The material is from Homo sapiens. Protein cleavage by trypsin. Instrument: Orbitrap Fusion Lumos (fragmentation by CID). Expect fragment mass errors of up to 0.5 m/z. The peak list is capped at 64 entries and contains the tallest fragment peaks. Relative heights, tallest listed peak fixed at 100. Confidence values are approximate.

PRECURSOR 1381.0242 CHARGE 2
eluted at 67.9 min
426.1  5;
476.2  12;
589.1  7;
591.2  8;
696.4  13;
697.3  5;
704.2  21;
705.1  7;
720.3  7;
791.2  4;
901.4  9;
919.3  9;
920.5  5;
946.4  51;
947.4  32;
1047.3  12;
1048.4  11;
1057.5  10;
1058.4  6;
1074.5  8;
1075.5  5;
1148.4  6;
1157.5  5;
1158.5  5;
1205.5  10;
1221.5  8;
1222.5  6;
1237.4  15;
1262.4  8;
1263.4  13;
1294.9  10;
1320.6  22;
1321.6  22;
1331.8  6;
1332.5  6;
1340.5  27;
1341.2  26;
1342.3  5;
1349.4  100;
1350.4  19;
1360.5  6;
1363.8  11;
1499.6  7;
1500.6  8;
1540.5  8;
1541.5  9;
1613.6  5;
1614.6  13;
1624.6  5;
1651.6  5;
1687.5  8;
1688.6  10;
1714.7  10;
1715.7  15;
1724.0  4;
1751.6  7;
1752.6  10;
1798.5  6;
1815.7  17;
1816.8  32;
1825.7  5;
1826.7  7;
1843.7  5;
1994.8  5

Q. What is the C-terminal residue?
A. Arginine (R)

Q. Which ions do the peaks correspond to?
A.
m/z 426.1: b3+
m/z 476.2: y3+
m/z 589.1: b4+
m/z 591.2: y4+
m/z 704.2: b5+
m/z 705.1: b5+ M+1
m/z 720.3: y5+
m/z 791.2: b6+
m/z 901.4: b7-H2O+
m/z 919.3: b7+
m/z 920.5: b7+ M+1
m/z 946.4: y7+
m/z 947.4: y7+ M+1
m/z 1047.3: b8+
m/z 1057.5: y8-NH3+
m/z 1058.4: y8-NH3+ M+1
m/z 1074.5: y8+
m/z 1075.5: y8+ M+1
m/z 1148.4: b9+
m/z 1221.5: y9+
m/z 1222.5: y9+ M+1
m/z 1237.4: y19++
m/z 1262.4: b10+
m/z 1294.9: y20++
m/z 1360.5: b11-NH3+
m/z 1499.6: y11+
m/z 1540.5: b12+
m/z 1541.5: b12+ M+1
m/z 1613.6: y12+
m/z 1687.5: b13+
m/z 1688.6: b13+ M+1
m/z 1714.7: y13+
m/z 1798.5: b14-NH3+
m/z 1815.7: b14+
m/z 1825.7: y14-NH3+

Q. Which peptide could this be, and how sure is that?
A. (+42.01)-MDHYDSQQTNDYM(+15.99)QPEEDWDR
Posterior probability: 99%
Could also be: -